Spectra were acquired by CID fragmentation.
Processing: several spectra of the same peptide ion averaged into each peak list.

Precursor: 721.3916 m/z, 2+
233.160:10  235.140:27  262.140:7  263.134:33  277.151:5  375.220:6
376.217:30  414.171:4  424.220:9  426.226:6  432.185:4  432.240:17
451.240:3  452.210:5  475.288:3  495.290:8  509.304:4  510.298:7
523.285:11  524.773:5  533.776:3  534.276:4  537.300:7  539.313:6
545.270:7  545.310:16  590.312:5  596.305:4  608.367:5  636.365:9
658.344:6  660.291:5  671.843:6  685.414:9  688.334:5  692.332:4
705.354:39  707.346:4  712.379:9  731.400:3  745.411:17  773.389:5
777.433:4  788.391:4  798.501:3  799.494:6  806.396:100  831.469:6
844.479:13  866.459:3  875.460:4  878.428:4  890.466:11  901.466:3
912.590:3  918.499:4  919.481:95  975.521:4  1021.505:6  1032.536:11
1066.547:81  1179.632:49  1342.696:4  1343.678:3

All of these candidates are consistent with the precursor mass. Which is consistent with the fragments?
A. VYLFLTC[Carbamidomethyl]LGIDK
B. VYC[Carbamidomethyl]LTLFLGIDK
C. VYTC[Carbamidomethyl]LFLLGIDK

Candidate A.

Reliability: high
Peaks accounted for: 235.140 a_2; 262.140 y_2; 263.134 b_2; 277.151 internal-YL; 375.220 y_3; 376.217 b_3; 424.220 internal-YLF; 432.185 internal-TC[Carbamidomethyl]LG; 432.240 y_4; 451.240 y_8-H2O(2+); 475.288 internal-LFLT; 495.290 a_4; 523.285 b_4; 524.773 y_9-H2O(2+); 533.776 y_9(2+); 537.300 internal-YLFL; 545.310 y_5; 590.312 y_10(2+); 608.367 a_5; 636.365 b_5; 671.843 y_11(2+); 688.334 y_6-NH3; 705.354 y_6; 712.379 prec-H2O(2+); 788.391 y_7-H2O; 806.396 y_7; 901.466 y_8-H2O; 919.481 y_8; 1066.547 y_9; 1179.632 y_10; 1342.696 y_11; 1343.678 y_11+i